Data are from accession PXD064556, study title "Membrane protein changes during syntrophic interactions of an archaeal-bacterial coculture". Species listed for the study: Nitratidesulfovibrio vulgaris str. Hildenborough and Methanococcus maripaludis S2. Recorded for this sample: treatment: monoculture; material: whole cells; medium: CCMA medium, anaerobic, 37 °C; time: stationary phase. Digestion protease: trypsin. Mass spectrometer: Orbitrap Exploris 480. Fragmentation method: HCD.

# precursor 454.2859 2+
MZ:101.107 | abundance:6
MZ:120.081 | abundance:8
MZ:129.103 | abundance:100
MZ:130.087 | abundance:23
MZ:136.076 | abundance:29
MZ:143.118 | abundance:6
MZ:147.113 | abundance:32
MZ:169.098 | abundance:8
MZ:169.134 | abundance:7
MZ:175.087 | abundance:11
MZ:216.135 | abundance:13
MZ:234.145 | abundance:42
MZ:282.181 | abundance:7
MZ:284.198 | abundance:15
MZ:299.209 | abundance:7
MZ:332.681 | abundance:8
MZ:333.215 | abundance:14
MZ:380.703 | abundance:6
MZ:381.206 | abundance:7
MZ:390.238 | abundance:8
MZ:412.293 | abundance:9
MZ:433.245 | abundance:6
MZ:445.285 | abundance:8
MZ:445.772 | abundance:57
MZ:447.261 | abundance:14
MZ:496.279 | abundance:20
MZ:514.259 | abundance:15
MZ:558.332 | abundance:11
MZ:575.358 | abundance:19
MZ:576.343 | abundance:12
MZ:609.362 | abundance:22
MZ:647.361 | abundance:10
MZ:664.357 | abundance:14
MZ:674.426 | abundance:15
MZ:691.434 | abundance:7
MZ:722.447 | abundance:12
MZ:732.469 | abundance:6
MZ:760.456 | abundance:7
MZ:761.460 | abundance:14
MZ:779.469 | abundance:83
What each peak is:
147.113 → y1
234.145 → y2
333.215 → y3
496.279 → y4
609.362 → y5
722.447 → y6
779.469 → y7
390.238 → y7++
299.209 → b3
412.293 → b4
575.358 → b5
674.426 → b6
761.460 → b7
129.103 → y1-H2O
130.087 → y1-NH3
216.135 → y2-H2O
169.098 → b2-NH3
282.181 → b3-NH3
558.332 → b5-NH3
101.107 → a1
445.285 → p-H2O++
445.772 → p-NH3++
284.198 → int. GII
447.261 → int. GIIY
136.076 → immonium Y
Rank 1: KGIIYVSK (0.99)
Formula: C43H74N10O11 | Theoretical neutral mass: 906.5539 Da | Explained intensity: 82% | Bond coverage: 7 of 7 | Protein: Conserved hypothetical archaeal protein (MMP1052, Q6LYD9) | Protein positions: 114-121 | Species: Methanococcus maripaludis | Neutral mass: 906.557 Da